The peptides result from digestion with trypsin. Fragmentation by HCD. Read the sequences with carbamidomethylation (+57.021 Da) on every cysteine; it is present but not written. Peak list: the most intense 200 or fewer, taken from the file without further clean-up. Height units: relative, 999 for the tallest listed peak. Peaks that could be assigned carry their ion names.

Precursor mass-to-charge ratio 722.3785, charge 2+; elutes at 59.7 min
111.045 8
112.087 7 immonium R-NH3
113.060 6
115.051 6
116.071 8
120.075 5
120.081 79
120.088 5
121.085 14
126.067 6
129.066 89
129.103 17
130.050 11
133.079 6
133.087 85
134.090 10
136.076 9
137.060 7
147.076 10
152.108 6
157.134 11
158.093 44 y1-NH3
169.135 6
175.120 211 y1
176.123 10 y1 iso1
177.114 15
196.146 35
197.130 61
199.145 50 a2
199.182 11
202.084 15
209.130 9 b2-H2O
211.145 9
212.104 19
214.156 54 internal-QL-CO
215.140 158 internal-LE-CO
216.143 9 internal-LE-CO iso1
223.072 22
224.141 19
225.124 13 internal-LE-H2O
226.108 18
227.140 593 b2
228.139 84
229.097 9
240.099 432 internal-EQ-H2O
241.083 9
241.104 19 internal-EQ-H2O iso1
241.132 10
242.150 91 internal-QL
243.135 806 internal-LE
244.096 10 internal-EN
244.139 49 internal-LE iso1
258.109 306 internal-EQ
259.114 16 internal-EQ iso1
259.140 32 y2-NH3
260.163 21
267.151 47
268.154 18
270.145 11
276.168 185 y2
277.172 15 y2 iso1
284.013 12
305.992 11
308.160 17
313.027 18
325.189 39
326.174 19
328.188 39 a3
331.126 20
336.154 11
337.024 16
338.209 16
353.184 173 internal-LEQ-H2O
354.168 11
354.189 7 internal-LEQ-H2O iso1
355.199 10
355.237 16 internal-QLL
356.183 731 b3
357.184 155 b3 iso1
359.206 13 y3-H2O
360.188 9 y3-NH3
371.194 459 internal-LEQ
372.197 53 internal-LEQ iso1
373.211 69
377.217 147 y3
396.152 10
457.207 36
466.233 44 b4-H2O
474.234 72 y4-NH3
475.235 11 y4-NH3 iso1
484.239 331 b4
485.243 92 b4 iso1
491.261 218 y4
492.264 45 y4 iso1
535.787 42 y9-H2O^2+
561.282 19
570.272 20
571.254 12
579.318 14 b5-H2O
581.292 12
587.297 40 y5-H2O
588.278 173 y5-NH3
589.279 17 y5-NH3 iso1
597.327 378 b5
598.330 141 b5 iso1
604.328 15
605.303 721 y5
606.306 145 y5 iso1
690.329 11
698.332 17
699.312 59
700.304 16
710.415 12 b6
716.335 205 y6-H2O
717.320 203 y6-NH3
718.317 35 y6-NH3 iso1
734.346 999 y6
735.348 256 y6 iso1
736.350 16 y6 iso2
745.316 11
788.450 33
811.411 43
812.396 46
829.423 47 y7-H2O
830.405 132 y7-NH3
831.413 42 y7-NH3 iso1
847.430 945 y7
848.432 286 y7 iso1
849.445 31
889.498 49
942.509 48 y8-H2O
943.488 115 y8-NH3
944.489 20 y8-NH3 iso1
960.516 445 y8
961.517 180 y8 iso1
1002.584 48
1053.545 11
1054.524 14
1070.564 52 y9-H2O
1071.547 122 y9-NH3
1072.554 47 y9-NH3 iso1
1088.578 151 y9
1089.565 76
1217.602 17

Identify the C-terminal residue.
Arginine (R)

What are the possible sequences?
(ac)-ALEQLLENNTTR
How sure: 0.99
Competing matches: nothing close

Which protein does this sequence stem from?
Zinc finger FYVE domain-containing protein 1 (ZFYVE1, Q9HBF4), residues 377 to 388.

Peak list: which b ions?
b2, b3, b4, b5 and b6.